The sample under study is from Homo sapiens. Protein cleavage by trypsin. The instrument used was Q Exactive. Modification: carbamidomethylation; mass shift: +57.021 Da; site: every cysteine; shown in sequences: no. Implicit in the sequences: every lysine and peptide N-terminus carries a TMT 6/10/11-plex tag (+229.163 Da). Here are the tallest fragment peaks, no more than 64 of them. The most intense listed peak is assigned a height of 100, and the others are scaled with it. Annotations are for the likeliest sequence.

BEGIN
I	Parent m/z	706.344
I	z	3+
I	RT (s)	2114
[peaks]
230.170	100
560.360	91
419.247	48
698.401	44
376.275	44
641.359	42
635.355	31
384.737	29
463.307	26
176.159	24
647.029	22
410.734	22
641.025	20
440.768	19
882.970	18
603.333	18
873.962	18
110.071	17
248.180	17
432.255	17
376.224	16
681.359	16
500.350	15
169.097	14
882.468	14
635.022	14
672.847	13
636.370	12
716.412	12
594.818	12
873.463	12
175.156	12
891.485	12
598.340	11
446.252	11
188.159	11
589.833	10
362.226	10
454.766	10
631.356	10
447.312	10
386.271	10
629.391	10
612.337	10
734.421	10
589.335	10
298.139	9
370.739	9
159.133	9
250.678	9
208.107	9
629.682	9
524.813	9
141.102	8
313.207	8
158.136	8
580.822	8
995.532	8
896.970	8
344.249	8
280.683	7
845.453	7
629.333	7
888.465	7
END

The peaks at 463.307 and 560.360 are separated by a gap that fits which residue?
The step is 97.053; proline (P) has residue mass 97.053 and matches it.

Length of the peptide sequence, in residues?
The peptide is 14 residues long.

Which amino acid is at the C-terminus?
It is lysine (K).

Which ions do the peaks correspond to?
{"230.170": "intact tag", "280.683": "y3^2", "298.139": "internal PAE", "376.224": "b4-NH3^2", "376.275": "y1", "384.737": "b4^2", "386.271": "b1", "419.247": "b5-H3PO4^2", "454.766": "b6-H3PO4^2", "463.307": "y2", "560.360": "y3", "603.333": "b9-H3PO4^2", "716.412": "y5-H3PO4", "845.453": "y6-H3PO4"}

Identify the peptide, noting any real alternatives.
RRPES(+79.97)APAESS(+79.97)PSK - 0.95; RRPES(+79.97)APAES(+79.97)SPSK - 0.05

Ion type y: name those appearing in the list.
y1, y2 and y3.

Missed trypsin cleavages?
n = 1; after R1.

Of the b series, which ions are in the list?
b1 and b4.